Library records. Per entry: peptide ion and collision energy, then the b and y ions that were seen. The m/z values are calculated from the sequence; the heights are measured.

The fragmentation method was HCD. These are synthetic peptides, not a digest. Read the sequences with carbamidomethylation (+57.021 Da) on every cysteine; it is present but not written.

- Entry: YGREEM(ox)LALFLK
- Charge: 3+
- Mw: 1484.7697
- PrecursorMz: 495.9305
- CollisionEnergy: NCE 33
mass/charge	I	Ion
147.113	1.00	y1
260.197	0.90	y2
296.197	0.12	y5^2
318.143	0.20	b5^2
377.193	0.13	b3
391.661	0.42	b6^2
407.265	0.63	y3
448.203	0.10	b7^2
483.721	0.07	b8^2
506.236	0.16	b4
520.349	0.80	y4
591.386	0.87	y5
635.278	0.83	b5
661.860	0.33	y11^2
704.471	0.44	y6
782.314	0.78	b6
895.398	0.15	b7
966.435	0.21	b8
1079.519	0.11	b9

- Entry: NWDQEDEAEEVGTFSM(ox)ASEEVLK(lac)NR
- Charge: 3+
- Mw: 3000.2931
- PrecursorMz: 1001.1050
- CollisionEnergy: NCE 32
mass/charge	I	Ion
175.119	0.30	y1
245.143	0.19	y3^2
289.162	0.61	y2
301.130	0.31	b2
416.156	0.08	b3
489.278	0.67	y3
544.215	0.05	b4
559.296	0.08	y9^2
602.362	1.00	y4
632.814	0.14	y10^2
673.258	0.24	b5
676.330	0.36	y11^2
701.430	0.36	y5
788.285	0.23	b6
830.473	0.78	y6
878.433	0.07	y15^2
917.327	0.22	b7
959.516	0.28	y7
988.364	0.34	b8
1046.548	0.95	y8
1117.407	0.08	b9
1117.585	0.49	y9
1246.449	0.16	b10
1264.620	0.24	y10
1345.518	0.11	b11
1402.539	0.08	b12
1503.587	0.05	b13

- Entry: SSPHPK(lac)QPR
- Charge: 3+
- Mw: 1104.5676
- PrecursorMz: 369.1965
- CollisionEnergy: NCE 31
mass/charge	I	Ion
136.589	0.01	y2^2
175.071	0.23	b2
175.119	0.14	y1
272.124	0.01	b3
272.172	0.16	y2
349.203	0.29	y5^2
400.230	0.07	y3
409.183	0.02	b4
417.733	0.27	y6^2
466.259	0.41	y7^2
509.775	0.07	y8^2
600.346	0.05	y4
697.399	1.00	y5
834.458	0.04	y6

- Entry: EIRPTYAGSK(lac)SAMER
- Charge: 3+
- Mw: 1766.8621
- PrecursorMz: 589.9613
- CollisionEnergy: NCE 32
mass/charge	I	Ion
175.119	0.28	y1
243.134	0.02	b2
297.139	0.04	y5^2
299.171	0.02	b5^2
304.162	0.09	y2
380.703	0.01	b6^2
397.197	0.12	y6^2
399.235	0.07	b3
416.222	0.07	b7^2
435.202	0.20	y3
440.713	0.02	y7^2
444.732	0.01	b8^2
469.224	0.04	y8^2
496.288	0.01	b4
504.743	0.01	y9^2
506.239	0.46	y4
588.306	0.01	b10^2
593.271	1.00	y5
597.336	0.11	b5
631.822	0.01	b11^2
685.324	0.02	y12^2
760.399	0.32	b6
763.375	0.02	y13^2
793.387	0.26	y6
831.436	0.09	b7
880.419	0.13	y7
888.457	0.20	b8
937.441	0.29	y8
1008.478	0.07	y9
1171.541	0.01	y10
1175.605	0.02	b10
1262.638	0.01	b11